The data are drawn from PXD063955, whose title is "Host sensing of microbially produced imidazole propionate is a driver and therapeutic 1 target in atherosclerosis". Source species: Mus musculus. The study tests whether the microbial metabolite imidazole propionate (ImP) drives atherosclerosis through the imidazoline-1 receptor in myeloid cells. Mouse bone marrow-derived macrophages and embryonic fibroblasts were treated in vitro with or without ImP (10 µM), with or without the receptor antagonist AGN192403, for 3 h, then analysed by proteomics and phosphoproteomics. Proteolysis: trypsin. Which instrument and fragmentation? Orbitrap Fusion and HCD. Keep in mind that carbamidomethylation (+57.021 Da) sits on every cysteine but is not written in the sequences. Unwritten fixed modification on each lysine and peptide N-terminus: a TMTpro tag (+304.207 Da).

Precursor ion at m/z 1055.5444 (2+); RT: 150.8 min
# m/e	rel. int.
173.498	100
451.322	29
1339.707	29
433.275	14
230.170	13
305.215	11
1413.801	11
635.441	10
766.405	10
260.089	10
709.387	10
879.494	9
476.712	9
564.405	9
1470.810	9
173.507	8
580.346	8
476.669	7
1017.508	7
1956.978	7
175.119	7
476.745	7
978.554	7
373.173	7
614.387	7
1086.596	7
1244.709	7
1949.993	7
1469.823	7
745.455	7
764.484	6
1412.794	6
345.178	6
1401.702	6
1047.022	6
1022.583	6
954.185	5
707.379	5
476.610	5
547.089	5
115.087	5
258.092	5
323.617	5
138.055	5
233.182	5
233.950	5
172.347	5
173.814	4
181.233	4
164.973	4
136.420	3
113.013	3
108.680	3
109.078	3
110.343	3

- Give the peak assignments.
  451.322  y1 +K
614.387  y2 +Y
1017.508  y5 +NCE
1401.702  y9
433.275  b1 +Q
580.346  b2 +F
709.387  b3 +E
766.405  b4 +G
879.494  b5 +L
978.554  b6 +V
1047.022  p-NH3++
305.215  cleaved tag

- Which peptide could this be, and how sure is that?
  QFEGLVDNCEYK
How sure: almost certain
Competing matches: none

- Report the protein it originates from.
  Disks large-associated protein 5 (Dlgap5, Q8K4R9), residues 468 to 479.

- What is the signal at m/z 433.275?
  For m/z 433.275, the assignment is b1: the first residue (Q), charge 1+.